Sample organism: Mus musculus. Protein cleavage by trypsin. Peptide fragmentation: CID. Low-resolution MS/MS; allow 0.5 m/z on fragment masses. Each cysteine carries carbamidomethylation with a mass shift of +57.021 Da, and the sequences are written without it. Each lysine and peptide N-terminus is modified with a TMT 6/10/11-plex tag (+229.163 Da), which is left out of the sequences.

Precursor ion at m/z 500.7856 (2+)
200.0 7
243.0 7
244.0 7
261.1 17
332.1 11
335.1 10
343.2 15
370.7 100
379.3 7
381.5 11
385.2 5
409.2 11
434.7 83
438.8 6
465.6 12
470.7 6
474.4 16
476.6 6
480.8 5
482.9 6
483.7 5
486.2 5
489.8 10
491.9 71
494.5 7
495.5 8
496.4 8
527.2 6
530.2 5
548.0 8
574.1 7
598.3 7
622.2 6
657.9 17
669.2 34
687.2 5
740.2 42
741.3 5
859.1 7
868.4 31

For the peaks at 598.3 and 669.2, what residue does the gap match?
gap=70.9; residue=alanine (A); residue mass=71.0

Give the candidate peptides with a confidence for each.
LPSAAAQN (0.99)

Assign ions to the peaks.
243.0 (y2-H2O); 261.1 (y2); 332.1 (y3); 343.2 (b1); 385.2 (y4-H2O); 474.4 (y5); 491.9 (precursor-H2O 2+); 527.2 (b3); 598.3 (b4); 669.2 (b5); 740.2 (b6); 741.3 (b6 isotope); 868.4 (b7)